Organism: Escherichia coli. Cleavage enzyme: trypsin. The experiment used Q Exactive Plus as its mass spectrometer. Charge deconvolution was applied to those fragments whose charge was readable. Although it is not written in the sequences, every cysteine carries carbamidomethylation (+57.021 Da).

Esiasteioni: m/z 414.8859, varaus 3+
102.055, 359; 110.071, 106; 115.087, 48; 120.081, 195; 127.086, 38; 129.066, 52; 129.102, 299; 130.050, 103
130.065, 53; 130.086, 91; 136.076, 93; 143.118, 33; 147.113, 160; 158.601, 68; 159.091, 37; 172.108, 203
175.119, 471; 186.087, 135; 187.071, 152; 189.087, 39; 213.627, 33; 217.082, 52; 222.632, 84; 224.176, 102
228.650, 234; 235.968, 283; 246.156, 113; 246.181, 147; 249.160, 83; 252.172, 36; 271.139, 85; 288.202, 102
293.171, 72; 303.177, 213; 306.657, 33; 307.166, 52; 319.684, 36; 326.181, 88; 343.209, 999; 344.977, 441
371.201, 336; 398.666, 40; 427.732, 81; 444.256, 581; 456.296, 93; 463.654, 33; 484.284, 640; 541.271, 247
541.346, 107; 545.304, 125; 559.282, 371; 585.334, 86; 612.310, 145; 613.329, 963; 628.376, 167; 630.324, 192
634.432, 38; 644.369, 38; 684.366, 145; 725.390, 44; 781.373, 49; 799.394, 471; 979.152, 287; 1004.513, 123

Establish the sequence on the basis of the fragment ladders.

The precursor sits at m/z 414.8859 with charge 3+, so the neutral mass is 1241.636 Da.

y series read C-terminus first; origin at water plus a proton (19.018):
y1 175.119: +156.101 = R
y2 246.156: +71.037 = A
y3 343.209: +97.053 = P
y4 444.256: +101.047 = T
y5 559.282: +115.026 = D
y6 630.324: +71.042 = A
From the final y ion to the full peptide (MH+): 612.32 = an unresolved gap

b series, read from the N-terminus, beginning at a proton (1.007):
b? 371.201: +370.194 = an unresolved gap
b? 484.284: +113.083 = L/I
b? 613.329: +129.045 = E
b? 684.366: +71.037 = A
b? 799.394: +115.028 = D

Together the steps give [370.194 Da]LEADTPAR, with each open stretch written as its mass. Each L may be isoleucine.

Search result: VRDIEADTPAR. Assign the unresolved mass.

370.194: VRD, 370.196 by calculation
The whole peptide comes to 1241.636 Da, against 1241.636 measured.

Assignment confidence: 99%
Fragment assignments:
343.209 y3
613.329 b5
484.284 b4
444.256 y4
799.394 b7
175.119 y1
559.282 y5
102.055 imm(E)
371.201 b3
541.271 y5-H2O
172.108 y3^2
120.081 b2-NH3^2
630.324 y6
187.071 int(AD)
612.310 y6-H2O
684.366 b6
246.156 y2
456.296 a4
326.181 y3-NH3
585.334 a5
271.139 y5-H2O^2
222.632 y4^2
217.082 int(DT)
307.166 b5^2
189.087 int(DT-CO)
306.657 y6-H2O^2
213.627 y4-H2O^2